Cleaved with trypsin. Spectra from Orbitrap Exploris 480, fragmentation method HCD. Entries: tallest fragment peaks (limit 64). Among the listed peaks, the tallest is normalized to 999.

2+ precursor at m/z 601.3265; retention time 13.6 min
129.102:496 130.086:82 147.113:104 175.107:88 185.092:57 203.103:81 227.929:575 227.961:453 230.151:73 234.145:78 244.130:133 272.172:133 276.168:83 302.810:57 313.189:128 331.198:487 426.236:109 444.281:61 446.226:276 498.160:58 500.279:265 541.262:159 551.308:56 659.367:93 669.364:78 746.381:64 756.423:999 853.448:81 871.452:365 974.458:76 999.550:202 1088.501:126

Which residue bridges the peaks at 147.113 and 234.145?
That is a gap of 87.032, so it matches serine (S) (residue mass 87.032).

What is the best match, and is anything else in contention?
TTKDPSQLPSK, probability 0.99

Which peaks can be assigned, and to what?
129.102,y1-H2O+
130.086,y1-NH3+
147.113,y1+
175.107,a2+
185.092,b2-H2O+
203.103,b2+
230.151,int. TK
234.145,y2+
244.130,int. KD
313.189,b3-H2O+
331.198,b3+
426.236,int. PSQL
444.281,y4+
446.226,b4+
500.279,y9++
659.367,y6+
756.423,y7+
853.448,b8-H2O+
871.452,b8+
999.550,y9+

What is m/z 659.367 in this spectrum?
At m/z 659.367: y6+, corresponding to the last 6 residues (SQLPSK), charge 1+.

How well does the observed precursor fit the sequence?
+2.9 ppm, based on a calculated m/z of 601.3248.

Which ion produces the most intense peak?
The ion y7+ gives the peak at m/z 756.423; it corresponds to the last 7 residues (PSQLPSK), charge 1+.